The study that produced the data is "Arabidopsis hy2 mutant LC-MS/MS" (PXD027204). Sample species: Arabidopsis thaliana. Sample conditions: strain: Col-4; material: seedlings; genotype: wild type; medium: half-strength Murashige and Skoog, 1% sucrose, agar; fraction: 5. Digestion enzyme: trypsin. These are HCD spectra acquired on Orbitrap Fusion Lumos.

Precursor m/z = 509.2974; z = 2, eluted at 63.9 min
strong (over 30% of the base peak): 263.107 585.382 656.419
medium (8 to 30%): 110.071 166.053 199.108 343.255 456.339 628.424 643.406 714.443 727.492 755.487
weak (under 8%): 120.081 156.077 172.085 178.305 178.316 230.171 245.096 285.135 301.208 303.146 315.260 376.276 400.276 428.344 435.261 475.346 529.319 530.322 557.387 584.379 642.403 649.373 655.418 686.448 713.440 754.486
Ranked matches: {"(tmt)-LIEAVPM(ox)": 0.99}
Mods: a TMT 6/10/11-plex tag on the N-terminus and oxidation on M7; Formula: C43[13C]4H81N8[15N]O13S; Error: +2.3 ppm; Intensity explained: 78%
Identified fragments: 166.053 is y1; 199.108 is y2-CH4SO; 230.171 is tag ion; 245.096 is y2-H2O; 263.107 is y2; 315.260 is a1; 343.255 is b1; 428.344 is a2; 456.339 is b2; 557.387 is a3; 585.382 is b3; 628.424 is a4; 656.419 is b4; 727.492 is a5; 755.487 is b5